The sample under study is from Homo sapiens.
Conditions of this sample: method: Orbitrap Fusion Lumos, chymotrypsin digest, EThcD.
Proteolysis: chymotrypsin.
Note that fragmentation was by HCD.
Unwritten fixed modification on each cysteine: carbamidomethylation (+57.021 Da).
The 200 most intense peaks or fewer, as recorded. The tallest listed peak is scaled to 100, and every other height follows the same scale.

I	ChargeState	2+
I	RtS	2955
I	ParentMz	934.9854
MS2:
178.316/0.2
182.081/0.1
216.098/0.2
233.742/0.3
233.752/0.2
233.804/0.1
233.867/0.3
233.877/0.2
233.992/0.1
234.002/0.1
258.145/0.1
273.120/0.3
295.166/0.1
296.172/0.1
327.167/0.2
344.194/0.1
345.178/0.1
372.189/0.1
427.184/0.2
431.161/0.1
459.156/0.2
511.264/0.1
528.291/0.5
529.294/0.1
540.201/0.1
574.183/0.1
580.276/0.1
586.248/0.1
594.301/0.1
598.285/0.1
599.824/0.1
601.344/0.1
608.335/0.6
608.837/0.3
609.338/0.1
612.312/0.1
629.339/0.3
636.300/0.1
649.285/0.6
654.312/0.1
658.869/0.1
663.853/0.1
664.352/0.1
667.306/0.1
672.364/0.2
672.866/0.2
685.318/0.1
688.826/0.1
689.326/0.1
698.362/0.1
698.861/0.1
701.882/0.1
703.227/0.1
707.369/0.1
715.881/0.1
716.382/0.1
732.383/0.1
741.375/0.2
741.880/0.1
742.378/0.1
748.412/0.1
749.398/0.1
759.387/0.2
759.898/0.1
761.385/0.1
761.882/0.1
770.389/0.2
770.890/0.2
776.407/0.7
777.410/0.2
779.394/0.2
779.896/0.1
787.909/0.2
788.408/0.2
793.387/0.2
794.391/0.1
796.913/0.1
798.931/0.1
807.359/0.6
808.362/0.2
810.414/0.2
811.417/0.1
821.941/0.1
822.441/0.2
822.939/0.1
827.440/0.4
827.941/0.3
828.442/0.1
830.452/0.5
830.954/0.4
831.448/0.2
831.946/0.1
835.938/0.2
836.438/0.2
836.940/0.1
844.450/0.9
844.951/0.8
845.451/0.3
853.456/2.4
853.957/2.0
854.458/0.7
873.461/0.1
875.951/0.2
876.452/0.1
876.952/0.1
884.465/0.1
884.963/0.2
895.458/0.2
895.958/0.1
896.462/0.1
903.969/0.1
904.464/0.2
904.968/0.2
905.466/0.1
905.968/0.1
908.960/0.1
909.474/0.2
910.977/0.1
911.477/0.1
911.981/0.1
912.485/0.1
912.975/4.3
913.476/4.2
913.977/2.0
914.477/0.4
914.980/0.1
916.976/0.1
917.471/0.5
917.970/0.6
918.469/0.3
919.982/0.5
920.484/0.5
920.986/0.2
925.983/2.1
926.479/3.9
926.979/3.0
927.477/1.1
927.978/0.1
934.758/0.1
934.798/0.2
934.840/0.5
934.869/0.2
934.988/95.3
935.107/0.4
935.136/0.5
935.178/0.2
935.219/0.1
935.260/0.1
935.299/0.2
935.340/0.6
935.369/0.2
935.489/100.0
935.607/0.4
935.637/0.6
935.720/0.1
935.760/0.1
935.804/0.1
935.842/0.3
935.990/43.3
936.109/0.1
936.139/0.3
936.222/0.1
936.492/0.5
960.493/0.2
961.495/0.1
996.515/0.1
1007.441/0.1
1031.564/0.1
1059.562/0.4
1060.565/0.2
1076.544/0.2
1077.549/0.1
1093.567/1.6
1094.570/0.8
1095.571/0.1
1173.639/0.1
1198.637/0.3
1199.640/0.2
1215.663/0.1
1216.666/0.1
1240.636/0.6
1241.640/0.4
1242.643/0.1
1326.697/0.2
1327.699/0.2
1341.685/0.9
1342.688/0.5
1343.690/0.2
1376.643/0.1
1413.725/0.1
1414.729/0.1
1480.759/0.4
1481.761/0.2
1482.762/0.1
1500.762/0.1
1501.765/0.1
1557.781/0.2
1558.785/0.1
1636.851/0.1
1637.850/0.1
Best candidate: TNGVRTFPSVRQSSGLY (near certain)
Theoretical neutral mass: 1867.9541 Da
Precursor error: +1.2 ppm
Intensity explained: 41%
Bond coverage: 15 of 16
Stretches of unproven order: S14-G15
Ion assignments: 182.081: y1; 216.098: b2; 258.145: internal SGL; 273.120: b3; 295.166: y2; 344.194: a4; 345.178: internal SSGL; 372.189: b4; 511.264: b5-NH3; 528.291: b5; 529.294: b5 M+1; 599.824: b11-NH3^2+; 601.344: a6; 608.335: b11^2+; 608.837: b11^2+ M+1; 609.338: b11^2+ M+2; 612.312: b6-NH3; 629.339: b6; 636.300: y6-H2O; 654.312: y6; 663.853: b12-NH3^2+; 664.352: b12-NH3^2+ M+1; 672.364: b12^2+; 672.866: b12^2+ M+1; 707.369: b13-NH3^2+; 715.881: b13^2+; 716.382: b13^2+ M+1; 748.412: a7; 749.398: y13^2+; 776.407: b7; 777.410: b7 M+1; 779.394: b15-NH3^2+; 779.896: b15-NH3^2+ M+1; 787.909: b15^2+; 788.408: b15^2+ M+1; 793.387: y7-NH3; 794.391: y7-NH3 M+1; 798.931: y14^2+; 810.414: y7; 811.417: y7 M+1; 827.440: y15^2+; 827.941: y15^2+ M+1; 828.442: y15^2+ M+2; 835.938: b16-NH3^2+; 836.438: b16-NH3^2+ M+1; 836.940: b16-NH3^2+ M+2; 844.450: b16^2+; 844.951: b16^2+ M+1; 845.451: b16^2+ M+2; 873.461: b8; 875.951: y16-NH3^2+; 876.452: y16-NH3^2+ M+1; 876.952: y16-NH3^2+ M+2; 884.465: y16^2+; 884.963: y16^2+ M+1; 909.474: y8; 925.983: precursor-H2O^2+; 926.479: precursor-NH3^2+; 926.979: precursor-NH3^2+ M+1; 927.477: precursor-NH3^2+ M+2; 927.978: precursor-NH3^2+ M+3; 934.988: precursor^2+; 960.493: b9; 961.495: b9 M+1; 996.515: y9; 1031.564: a10; 1059.562: b10; 1060.565: b10 M+1; 1076.544: y10-NH3; 1077.549: y10-NH3 M+1; 1093.567: y10; 1094.570: y10 M+1; 1095.571: y10 M+2; 1198.637: b11-NH3; 1199.640: b11-NH3 M+1; 1215.663: b11; 1216.666: b11 M+1; 1240.636: y11; 1241.640: y11 M+1; 1242.643: y11 M+2; 1326.697: b12-NH3; 1327.699: b12-NH3 M+1; 1341.685: y12; 1342.688: y12 M+1; 1343.690: y12 M+2; 1413.725: b13-NH3; 1414.729: b13-NH3 M+1; 1480.759: y13-NH3; 1481.761: y13-NH3 M+1; 1482.762: y13-NH3 M+2; 1500.762: b14-NH3; 1501.765: b14-NH3 M+1; 1557.781: b15-NH3; 1558.785: b15-NH3 M+1; 1636.851: y15-NH3; 1637.850: y15-NH3 M+1